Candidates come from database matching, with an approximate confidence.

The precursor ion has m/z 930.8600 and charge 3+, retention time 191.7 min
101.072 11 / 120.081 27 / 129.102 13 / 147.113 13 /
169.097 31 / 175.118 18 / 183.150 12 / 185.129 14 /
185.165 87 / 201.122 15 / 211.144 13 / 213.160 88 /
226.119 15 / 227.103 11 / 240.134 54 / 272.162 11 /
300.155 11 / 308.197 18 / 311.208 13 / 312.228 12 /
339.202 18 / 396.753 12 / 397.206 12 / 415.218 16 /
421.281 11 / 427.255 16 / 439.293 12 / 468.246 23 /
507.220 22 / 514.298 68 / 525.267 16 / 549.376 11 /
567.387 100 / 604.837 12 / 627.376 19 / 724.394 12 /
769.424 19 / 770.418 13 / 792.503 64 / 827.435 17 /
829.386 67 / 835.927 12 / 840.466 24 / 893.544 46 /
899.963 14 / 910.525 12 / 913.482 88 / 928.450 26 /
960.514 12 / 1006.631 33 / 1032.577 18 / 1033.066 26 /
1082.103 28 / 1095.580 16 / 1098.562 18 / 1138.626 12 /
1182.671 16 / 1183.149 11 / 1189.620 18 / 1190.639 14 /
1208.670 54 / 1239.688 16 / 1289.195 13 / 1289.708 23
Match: VLVDSLVEDDRTLQSLLTPQPPLLK selected as M+1
Match probability: 0.90
Modifications: none; Calculated mass: 2788.5586 Da; Explained intensity: 40%; Protein match: Nuclear pore complex protein Nup205 (NUP205, Q92621); Location: 1524-1548
Peak labels: imm. Q = 101.072; y1-H2O = 129.102; y1 = 147.113; a2 = 185.165; b2 = 213.160; int PPL = 308.197; b3 = 312.228; y7^2 = 396.753; int LVDS = 415.218; int PPLL = 421.281; b4 = 427.255; y5 = 567.387; b6 = 627.376; y7 = 792.503; b15^2 = 835.927; y8 = 893.544; y16^2 = 910.525; y9 = 1006.631; y18^2 = 1032.577; y19^2 = 1082.103; y22^2 = 1239.688

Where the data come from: Species sampled: Homo sapiens. Sample details: material: prostate tissue, FFPE radical prostatectomy; method: Super-SILAC spike-in standard, Q Exactive; extract: whole cell protein extract, FASP digest, SAX fractionation. Digest: trypsin. Method used for fragmentation: HCD.